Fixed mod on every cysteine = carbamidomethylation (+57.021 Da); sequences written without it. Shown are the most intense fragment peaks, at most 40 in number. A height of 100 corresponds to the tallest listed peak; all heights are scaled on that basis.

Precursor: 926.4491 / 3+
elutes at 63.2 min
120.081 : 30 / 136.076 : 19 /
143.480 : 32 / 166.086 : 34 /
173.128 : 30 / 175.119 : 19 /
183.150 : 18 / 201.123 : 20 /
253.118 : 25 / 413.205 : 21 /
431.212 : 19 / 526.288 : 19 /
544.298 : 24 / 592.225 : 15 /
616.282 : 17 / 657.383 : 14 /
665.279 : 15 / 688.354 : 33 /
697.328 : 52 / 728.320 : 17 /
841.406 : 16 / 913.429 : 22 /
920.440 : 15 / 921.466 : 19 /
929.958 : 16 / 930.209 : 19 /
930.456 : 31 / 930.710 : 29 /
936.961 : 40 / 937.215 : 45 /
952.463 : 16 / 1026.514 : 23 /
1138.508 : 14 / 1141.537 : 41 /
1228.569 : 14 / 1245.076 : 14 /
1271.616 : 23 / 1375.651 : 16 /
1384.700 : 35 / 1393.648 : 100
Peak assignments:
166.086: y1
253.118: y2
952.463: y8
1393.648: y12
697.328: y12++
201.123: b2
431.212: b4
544.298: b5
657.383: b6
1271.616: b12
1384.700: b13
413.205: b4-H2O
526.288: b5-H2O
173.128: a2
920.440: prec-H2O+++
120.081: imm. F
Top hit: SITEIIAEADNNIPSEQIDKDIDSF (prob. 0.90)
Chemical formula: C119H189N29O47
Calculated monoisotopic mass: 2776.3291 Da
Cleavages seen: 9 of 24
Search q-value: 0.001
Protein: Condensin complex subunit 1 (dpy-28, Q9U2M1)
Protein's organism: Caenorhabditis elegans
Measured neutral mass: 2776.325 Da
Order taken from the database: S1-I2, T3-E4, A7-N12, P14-Q17, I18-D23

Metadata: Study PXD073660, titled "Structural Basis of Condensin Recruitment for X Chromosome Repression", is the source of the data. Species sampled: Caenorhabditis elegans. Recorded for this sample: treatment: BS3 cross-linking; dose: 0.5 mM BS3; extract: in-gel trypsin digest of cross-linked bands. Proteins were digested with trypsin. Tandem mass spectra were obtained on Orbitrap Ascend.